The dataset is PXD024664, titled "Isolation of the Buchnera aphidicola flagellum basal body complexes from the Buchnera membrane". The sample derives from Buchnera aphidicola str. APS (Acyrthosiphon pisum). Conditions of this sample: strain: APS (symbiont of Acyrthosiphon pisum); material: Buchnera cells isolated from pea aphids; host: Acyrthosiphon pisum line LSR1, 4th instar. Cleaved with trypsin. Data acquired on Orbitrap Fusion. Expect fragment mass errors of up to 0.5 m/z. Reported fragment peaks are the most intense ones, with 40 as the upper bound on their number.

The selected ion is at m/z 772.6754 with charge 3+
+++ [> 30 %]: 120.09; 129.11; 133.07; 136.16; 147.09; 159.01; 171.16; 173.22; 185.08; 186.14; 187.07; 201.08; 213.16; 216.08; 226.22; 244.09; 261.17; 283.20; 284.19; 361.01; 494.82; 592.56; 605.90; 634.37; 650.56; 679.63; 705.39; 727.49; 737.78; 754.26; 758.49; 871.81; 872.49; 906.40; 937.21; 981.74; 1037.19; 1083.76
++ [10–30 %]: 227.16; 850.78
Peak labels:
- 147.09: y1 +K
- 261.17: y2 +N
- 906.40: y8
- 592.56: y10(2+) +NY
- 872.49: y15(2+)
- 937.21: y16(2+) +E
- 1037.19: y18(2+) +SI
- 244.09: b2 +DQ
- 129.11: y1-18
- 216.08: a2
- 136.16: imm(Y)
Putative peptide: DQSIEDMADKNYMNDIATNK
ID confidence: very likely
Modifications: none
Calculated mass: 2315.0046 Da
Precursor mass error: -0.1 ppm
Intensity explained: 33%
Bond coverage: 7 of 19
Protein: Flagellar P-ring protein (flgI, P57426)
Observed mass: 2315.004 Da
Residues whose order the peaks leave open: D1-Q2, S3-I4, D6-K10, N11-Y12, M13-T18